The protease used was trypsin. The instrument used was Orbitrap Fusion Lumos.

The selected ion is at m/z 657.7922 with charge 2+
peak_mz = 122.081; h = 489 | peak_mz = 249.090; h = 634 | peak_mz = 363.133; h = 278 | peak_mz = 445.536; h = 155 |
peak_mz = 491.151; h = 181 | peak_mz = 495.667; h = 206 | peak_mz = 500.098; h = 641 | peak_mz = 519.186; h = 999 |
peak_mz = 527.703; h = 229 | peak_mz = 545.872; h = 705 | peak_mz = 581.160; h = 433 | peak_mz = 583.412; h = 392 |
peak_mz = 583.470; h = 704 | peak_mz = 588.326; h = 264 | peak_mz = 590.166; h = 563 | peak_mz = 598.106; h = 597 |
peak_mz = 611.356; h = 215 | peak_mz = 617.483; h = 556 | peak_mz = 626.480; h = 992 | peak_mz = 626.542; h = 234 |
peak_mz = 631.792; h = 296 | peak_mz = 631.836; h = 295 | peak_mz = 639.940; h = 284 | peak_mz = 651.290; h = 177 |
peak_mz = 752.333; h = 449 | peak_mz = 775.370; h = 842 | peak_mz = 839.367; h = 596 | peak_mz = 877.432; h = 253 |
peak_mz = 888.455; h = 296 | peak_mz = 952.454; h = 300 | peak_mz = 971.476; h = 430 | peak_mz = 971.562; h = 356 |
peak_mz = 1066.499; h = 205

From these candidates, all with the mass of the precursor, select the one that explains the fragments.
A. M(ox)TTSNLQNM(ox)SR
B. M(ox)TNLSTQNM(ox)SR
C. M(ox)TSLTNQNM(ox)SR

Choose B, M(ox)TNLSTQNM(ox)SR. Matching b and y ions: 3 for A, 7 for B and 3 for C.

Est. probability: 0.99
Peak annotations: b2 (249.090), b3 (363.133), y5 (651.290), y6 (752.333), y7-CH4SO (775.370), y7 (839.367), y8-CH4SO (888.455), y8 (952.454), y9 (1066.499)